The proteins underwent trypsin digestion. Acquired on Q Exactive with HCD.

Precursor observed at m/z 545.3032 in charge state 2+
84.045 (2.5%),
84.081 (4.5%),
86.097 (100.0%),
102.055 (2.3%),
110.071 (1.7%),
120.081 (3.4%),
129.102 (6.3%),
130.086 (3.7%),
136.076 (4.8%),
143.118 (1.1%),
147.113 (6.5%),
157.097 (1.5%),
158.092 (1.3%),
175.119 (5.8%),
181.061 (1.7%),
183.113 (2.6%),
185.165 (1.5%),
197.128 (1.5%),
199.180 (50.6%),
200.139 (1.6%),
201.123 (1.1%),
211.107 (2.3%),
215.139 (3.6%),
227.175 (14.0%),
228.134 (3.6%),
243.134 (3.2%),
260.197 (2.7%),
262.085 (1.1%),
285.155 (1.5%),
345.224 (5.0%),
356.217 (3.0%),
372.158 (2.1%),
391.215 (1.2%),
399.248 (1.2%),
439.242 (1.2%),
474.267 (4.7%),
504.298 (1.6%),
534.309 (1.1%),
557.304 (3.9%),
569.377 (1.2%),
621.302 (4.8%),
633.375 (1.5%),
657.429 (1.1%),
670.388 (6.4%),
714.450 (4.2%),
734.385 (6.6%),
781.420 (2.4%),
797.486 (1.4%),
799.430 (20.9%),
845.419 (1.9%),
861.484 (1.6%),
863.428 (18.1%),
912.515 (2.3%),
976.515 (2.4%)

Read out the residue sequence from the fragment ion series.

The 2+ precursor ion, m/z 545.3032, has neutral mass 1088.592 Da.

y series, C-terminal end first, starting from the mass of water plus a proton (19.018):
y1 175.119: +156.101 = R
y3 345.224: +170.105 = a gap, perhaps A + V, or G + L/I
y4 474.267: +129.043 = E
y5 621.302: +147.035 = M(+15.99)
y6 734.385: +113.083 = L/I
y7 863.428: +129.043 = E
y8 976.515: +113.087 = L/I
Step from the last y ion to MH+: 113.08 = L/I

The b-ion series, read from the N-terminus, with a start of 1.007 (one proton):
b2 227.175: +226.168 = possibly L/I + L/I
b3 356.217: +129.042 = E

What the steps support is LLELM(+15.99)E<170.105>R; they leave the rest open. Leu and Ile weigh the same, so both are written L.

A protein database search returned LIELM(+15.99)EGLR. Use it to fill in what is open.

170.105 Da is GL, whose residues add up to 170.106.
Calculated mass 1088.590 Da; observed 1088.592 Da.

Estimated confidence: secure, 99%
Peak annotations: 175.119 y1; 345.224 y3; 474.267 y4; 621.302 y5; 734.385 y6; 863.428 y7; 976.515 y8; 227.175 b2; 356.217 b3; 158.092 y1-17; 557.304 y5-64; 670.388 y6-64; 799.430 y7-64; 845.419 y7-18; 912.515 y8-64; 199.180 a2; 215.139 internal-IE-28; 243.134 internal-IE; 84.045 immonium E-18; 86.097 immonium L/I; 102.055 immonium E